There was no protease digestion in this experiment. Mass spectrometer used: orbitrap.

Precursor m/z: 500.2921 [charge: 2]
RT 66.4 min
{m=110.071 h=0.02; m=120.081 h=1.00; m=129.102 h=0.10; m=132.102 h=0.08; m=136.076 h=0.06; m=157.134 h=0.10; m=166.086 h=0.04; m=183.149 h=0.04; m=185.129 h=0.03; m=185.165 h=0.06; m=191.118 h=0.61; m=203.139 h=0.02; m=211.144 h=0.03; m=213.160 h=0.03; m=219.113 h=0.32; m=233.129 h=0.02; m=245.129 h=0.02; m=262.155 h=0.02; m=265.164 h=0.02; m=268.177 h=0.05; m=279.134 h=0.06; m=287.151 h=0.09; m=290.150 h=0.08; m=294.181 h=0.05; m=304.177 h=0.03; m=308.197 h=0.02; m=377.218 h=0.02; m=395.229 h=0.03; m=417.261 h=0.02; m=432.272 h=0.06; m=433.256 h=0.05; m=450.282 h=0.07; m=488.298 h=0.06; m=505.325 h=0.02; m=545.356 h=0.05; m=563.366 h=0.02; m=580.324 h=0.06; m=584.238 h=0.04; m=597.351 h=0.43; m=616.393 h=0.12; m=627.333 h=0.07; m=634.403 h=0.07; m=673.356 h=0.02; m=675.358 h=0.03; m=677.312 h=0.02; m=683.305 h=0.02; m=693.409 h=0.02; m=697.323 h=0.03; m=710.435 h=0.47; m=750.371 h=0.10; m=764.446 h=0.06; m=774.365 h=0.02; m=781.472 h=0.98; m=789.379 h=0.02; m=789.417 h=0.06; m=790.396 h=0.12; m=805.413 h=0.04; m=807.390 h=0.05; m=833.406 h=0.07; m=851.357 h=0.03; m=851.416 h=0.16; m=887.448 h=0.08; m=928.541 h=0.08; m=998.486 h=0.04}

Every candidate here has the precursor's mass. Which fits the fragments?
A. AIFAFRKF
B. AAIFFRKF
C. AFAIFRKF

C. Matching b and y ions: 6 for A, 5 for B and 9 for C.

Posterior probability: 99%
Identified fragments: 166.086 [y1] | 294.181 [y2] | 450.282 [y3] | 597.351 [y4] | 710.435 [y5] | 781.472 [y6] | 928.541 [y7] | 219.113 [b2] | 290.150 [b3] | 432.272 [y3-H2O] | 433.256 [y3-NH3] | 580.324 [y4-NH3] | 693.409 [y5-NH3] | 764.446 [y6-NH3] | 191.118 [a2] | 262.155 [a3] | 157.134 [int. AI-CO] | 185.129 [int. AI] | 304.177 [int. FR] | 417.261 [int. IFR] | 488.298 [int. AIFR] | 545.356 [int. IFRK] | 120.081 [immonium F]